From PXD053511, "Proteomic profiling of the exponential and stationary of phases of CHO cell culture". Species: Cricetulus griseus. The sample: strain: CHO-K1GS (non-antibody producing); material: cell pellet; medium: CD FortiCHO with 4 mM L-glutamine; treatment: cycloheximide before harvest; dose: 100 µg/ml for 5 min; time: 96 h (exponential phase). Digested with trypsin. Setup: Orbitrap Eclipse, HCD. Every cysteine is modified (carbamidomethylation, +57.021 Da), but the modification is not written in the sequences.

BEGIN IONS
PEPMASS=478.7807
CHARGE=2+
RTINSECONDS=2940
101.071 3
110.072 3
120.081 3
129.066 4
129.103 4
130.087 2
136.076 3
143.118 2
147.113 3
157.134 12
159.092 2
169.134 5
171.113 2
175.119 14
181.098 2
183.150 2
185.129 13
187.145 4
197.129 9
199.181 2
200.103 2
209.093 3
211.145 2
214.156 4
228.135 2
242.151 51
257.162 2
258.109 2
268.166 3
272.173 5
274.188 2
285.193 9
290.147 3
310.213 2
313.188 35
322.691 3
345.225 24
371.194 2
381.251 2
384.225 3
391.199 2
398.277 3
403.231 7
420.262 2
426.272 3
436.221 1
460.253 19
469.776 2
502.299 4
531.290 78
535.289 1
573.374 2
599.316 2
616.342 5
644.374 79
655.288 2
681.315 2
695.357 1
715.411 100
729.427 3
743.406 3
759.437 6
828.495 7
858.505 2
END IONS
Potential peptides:
#1 GAIAIADAVR [high]
Calculated mass: 955.5451 Da | Precursor error: +1.8 ppm | Intensity explained: 81% | Backbone bonds with an ion: 8 of 9 | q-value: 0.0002 | Stretches of unproven order: G1-A2
Peak identities: y7 (715.411), y6 (644.374), y5 (531.290), b3 (242.151), b4 (313.188), y3 (345.225), y4 (460.253), y1 (175.119), internal-AI (185.129), internal-AI-28 (157.134), a4 (285.193), y8 (828.495), a3 (214.156), b2 (129.066), y6^2 (322.691), a5 (398.277), a2 (101.071), b5 (426.272), precursor-18^2 (469.776), internal-AIAD (371.194), y2 (274.188), y2-17 (257.162), internal-ADA (258.109), internal-AV (171.113), internal-AV-28 (143.118)
Likely interfering peptide: EPLNVLDR/2 at m/z 478.27, with y2 (290.147), y3 (403.231), y4 (502.299), y5 (616.342), y6 (729.427)